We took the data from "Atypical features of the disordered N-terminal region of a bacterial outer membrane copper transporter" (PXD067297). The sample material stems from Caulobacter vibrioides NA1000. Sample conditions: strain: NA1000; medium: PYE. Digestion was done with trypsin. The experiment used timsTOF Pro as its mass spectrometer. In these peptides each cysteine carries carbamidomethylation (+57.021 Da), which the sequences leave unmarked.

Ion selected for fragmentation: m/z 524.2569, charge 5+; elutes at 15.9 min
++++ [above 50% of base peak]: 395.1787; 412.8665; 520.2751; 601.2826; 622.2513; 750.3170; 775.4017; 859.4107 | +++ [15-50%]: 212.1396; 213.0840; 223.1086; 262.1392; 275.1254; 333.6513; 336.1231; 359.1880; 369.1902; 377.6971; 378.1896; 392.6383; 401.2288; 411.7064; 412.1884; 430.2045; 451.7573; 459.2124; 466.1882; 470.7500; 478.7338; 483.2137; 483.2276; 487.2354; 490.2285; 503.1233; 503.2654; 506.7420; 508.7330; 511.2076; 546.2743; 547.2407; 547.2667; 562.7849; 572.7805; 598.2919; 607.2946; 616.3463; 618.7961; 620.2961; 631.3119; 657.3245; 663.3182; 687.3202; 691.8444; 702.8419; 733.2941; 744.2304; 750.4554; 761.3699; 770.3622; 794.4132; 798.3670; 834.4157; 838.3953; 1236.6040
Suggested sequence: HHHHAPAAPVSAPAPQAADPHAHHR - fairly high
Calculated monoisotopic mass: 2616.2708 Da
Precursor error: -8.6 ppm
Explained intensity: 31%
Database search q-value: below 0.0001
Source protein: Copper resistance protein B (CCNA_01016, A0A0H3C699)
Stretches of unproven order: H4-A8, V10-A12, P13-A14, P15-D19, A22-R25
Identified fragments: 520.2751 y4, 657.3245 y5, 377.6971 y6²⁺, 1236.6040 y11, 618.7961 y11²⁺, 412.8665 y11³⁺, 702.8419 y13²⁺, 275.1254 b2, 412.1884 b3, 859.4107 b8, 430.2045 b8²⁺, 478.7338 b9²⁺, 607.2946 b12²⁺, 369.1902 y6-NH3²⁺, 770.3622 b7-H2O, 562.7849 b11-H2O²⁺, 598.2919 b12-H2O²⁺